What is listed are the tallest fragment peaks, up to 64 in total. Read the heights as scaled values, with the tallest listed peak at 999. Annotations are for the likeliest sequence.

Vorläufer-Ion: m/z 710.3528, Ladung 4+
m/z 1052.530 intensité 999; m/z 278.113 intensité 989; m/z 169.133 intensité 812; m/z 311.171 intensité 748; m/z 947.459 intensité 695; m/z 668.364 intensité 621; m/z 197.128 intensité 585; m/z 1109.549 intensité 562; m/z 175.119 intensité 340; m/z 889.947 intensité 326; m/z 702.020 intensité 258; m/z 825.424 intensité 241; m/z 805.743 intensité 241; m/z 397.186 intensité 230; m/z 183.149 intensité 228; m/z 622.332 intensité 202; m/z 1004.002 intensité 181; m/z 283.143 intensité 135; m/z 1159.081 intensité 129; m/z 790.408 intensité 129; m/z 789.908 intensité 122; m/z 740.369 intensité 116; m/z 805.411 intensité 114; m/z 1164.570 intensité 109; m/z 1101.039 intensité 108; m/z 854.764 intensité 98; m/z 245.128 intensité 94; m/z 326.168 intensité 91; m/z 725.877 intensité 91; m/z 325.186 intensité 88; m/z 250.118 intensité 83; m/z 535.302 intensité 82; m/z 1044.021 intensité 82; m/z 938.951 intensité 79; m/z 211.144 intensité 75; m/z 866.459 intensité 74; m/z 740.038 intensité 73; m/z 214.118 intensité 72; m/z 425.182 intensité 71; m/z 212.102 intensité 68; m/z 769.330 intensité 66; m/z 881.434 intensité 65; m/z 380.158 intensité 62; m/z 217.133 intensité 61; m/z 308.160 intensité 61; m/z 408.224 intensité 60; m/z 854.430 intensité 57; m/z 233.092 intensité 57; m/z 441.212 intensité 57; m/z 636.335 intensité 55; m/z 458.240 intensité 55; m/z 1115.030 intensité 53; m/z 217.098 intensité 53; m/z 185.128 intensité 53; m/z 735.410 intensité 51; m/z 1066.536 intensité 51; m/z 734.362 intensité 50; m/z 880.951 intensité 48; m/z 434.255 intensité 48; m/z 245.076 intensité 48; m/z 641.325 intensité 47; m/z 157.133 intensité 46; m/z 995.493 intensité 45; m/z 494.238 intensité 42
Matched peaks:
* 175.119 = y(1)
* 434.255 = y(3)
* 535.302 = y(4)
* 622.332 = y(5)
* 735.410 = y(6)
* 866.459 = y(7)
* 995.493 = y(8)
* 1066.536 = y(9)
* 668.364 = y(11) 2+
* 725.877 = y(12) 2+
* 789.908 = y(13) 2+
* 825.424 = y(14) 2+
* 889.947 = y(15) 2+
* 947.459 = y(16) 2+
* 1004.002 = y(17) 2+
* 1052.530 = y(18) 2+
* 702.020 = y(18) 3+
* 1109.549 = y(19) 2+
* 740.038 = y(19) 3+
* 1159.081 = y(20) 2+
* 805.411 = y(21) 3+
* 854.430 = y(22) 3+
* 278.113 = b(3)
* 425.182 = b(4)
* 881.434 = y(15)-NH3 2+
* 938.951 = y(16)-NH3 2+
* 1044.021 = y(18)-NH3 2+
* 1101.039 = y(19)-NH3 2+
* 250.118 = a(3)
* 397.186 = a(4)
* 169.133 = internal-PV-CO
* 183.149 = internal-PI-CO
* 197.128 = internal-PV
* 211.144 = internal-PI
* 212.102 = internal-NP
* 214.118 = internal-VN
* 217.133 = internal-FP-CO
* 245.076 = internal-DE
* 245.128 = internal-FP
* 311.171 = internal-PVN
* 325.186 = internal-NPI
* 326.168 = internal-PID
* 408.224 = internal-PVNP
* 458.240 = internal-FPVN
* 636.335 = internal-PVNPID
* 740.369 = y(19) 3+ 13C
* 790.408 = y(13) 2+ 13C
* 805.743 = y(21) 3+ 13C
* 854.764 = y(22) 3+ 13C
Leading candidate: GGYFPVNPIDEAQDLRAEMLSTMKR
Estimated confidence: very strong
Not ruled out: none close
Chemical formula: C123H196N34O39S2; Mass error: -0.7 ppm; Share of listed intensity explained: 92%; Cleavages seen: 20 of 24; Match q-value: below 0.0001; Protein: Glutamine synthetase (glnA, Q5LR37); Protein positions: 178-202; Protein's organism: Ruegeria pomeroyi; Neutral mass: 2837.382 Da; Order not fixed by the main ion series: G1-Y3, L15-R16, M23-K24

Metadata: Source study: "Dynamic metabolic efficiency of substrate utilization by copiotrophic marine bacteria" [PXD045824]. The study's record names Alteromonas macleodii and Ruegeria pomeroyi DSS-3. Sample conditions: strain: DSS-3; material: cells; medium: glucose + acetate. Protease used: trypsin. Analysis was carried out on Orbitrap Fusion.